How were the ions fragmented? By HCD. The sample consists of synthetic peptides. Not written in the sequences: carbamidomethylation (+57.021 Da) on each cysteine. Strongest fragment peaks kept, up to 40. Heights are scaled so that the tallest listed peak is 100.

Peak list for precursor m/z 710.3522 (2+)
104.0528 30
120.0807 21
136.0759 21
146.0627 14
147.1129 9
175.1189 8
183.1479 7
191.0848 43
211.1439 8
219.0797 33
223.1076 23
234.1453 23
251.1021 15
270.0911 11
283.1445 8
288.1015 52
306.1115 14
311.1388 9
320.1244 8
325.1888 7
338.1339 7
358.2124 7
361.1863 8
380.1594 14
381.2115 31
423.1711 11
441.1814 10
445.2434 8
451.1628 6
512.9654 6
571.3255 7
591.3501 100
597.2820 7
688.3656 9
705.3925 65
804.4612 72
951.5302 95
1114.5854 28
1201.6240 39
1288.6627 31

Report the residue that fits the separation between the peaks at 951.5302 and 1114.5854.
Delta = 163.0552; match: tyrosine (Y) (residue mass 163.0633).

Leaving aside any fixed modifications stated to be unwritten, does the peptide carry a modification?
Modifications to report: none.

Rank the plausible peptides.
MSSYFVNPLFSK [0.99]

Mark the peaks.
mz,ion
104.0528,Imm-M
120.0807,Imm-F
136.0759,Imm-Y
147.1129,y1+
183.1479,internal PL-CO
191.0848,a2+
211.1439,internal PL
219.0797,b2+
223.1076,internal SY-CO
234.1453,y2+
251.1021,internal SY
283.1445,internal YF-CO
288.1015,b3-H2O+
306.1115,b3+
311.1388,internal YF
320.1244,internal SSY-H2O
325.1888,internal NPL
338.1339,internal SSY
358.2124,internal PLF
361.1863,internal FVN
381.2115,y3+
445.2434,internal PLFS
451.1628,b4-H2O+
591.3501,y5+
688.3656,y6-NH3+
705.3925,y6+
804.4612,y7+
951.5302,y8+
1114.5854,y9+
1201.6240,y10+
1288.6627,y11+

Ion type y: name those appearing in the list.
y1, y2, y3, y5, y6, y7, y8, y9, y10 and y11.

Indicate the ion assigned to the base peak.
Assignment for m/z 591.3501: y5+, i.e. the last 5 residues (PLFSK), charge 1+.